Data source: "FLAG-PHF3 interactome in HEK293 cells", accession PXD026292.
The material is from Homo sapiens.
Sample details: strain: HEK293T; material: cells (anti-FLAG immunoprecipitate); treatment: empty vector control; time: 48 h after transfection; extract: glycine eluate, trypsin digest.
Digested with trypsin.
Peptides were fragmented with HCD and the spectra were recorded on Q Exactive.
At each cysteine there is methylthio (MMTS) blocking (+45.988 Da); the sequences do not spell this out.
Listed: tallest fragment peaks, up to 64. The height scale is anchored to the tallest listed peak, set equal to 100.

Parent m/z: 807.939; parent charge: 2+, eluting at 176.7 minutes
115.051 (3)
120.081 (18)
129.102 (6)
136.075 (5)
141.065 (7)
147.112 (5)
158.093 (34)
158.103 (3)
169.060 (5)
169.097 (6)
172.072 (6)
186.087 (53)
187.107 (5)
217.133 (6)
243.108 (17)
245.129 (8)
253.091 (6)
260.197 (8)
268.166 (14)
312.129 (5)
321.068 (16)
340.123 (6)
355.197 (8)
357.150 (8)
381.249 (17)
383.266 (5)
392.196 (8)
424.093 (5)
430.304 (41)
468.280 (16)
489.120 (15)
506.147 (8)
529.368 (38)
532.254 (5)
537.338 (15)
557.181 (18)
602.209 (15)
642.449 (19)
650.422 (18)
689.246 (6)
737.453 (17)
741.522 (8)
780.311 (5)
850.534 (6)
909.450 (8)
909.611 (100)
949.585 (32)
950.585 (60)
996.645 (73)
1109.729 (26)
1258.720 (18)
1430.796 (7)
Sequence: NAGNCLSPAVIVGLLK
Assignment confidence: very strong
Modified residues: only the fixed ones | Chemical formula: C70H123N19O20S2 | Calculated monoisotopic mass: 1613.8633 Da | Bond coverage: 12 of 15 | Source protein: D-3-phosphoglycerate dehydrogenase (PHGDH, O43175) | Location: 365-380 | Species: Homo sapiens | Residues whose order the peaks leave open: N1-A2, P8-A9, G13-L14
Annotation:
147.11 → y1
260.20 → y2
430.30 → y4
529.37 → y5
642.45 → y6
741.52 → y7
909.61 → y9
996.65 → y10
1109.73 → y11
1258.72 → y12
186.09 → b2
243.11 → b3
357.15 → b4
506.15 → b5
129.10 → y1-H2O
169.06 → b2-NH3
340.12 → b4-NH3
489.12 → b5-NH3
602.21 → b6-NH3
158.09 → a2
169.10 → internal PA
172.07 → internal GN
268.17 → internal PAV
321.07 → internal GNC
355.20 → internal SPAV
381.25 → internal PAVI
383.27 → internal AVIV
537.34 → internal PAVIVG